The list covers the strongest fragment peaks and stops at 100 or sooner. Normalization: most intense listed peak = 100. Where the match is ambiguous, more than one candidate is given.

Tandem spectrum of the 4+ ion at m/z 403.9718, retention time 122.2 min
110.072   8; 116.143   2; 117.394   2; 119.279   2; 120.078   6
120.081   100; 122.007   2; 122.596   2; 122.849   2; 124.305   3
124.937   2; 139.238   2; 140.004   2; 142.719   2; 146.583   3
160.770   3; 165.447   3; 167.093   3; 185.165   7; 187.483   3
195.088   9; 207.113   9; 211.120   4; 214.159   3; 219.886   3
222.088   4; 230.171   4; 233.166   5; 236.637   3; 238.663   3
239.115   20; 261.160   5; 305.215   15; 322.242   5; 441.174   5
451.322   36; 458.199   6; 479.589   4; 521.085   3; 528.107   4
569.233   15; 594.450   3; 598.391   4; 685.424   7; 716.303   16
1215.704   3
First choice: THSDQFLVSFK(tmtpro)
Probability correct: 99%
Modifications: a TMTpro tag on K11 | Precursor mass error: -0.0 ppm | Order not shown by the fragments: T1-H2, S3-D4, L7-V8
What each peak is: 451.322 y1, 598.391 y2, 685.424 y3, 239.115 b2, 441.174 b4, 569.233 b5, 716.303 b6, 211.120 a2, 233.166 int. FL-CO, 261.160 int. FL, 110.072 Imm-H, 120.081 Imm-F, 305.215 cleaved tag

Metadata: Sample organism: Mus musculus. The sample: strain: Ts65Dn x B6C3F1 offspring; material: cerebral cortex synaptic fraction; extract: Triton-insoluble synaptic fraction. Protease for the digest: trypsin. The experiment used Orbitrap Fusion as its mass spectrometer.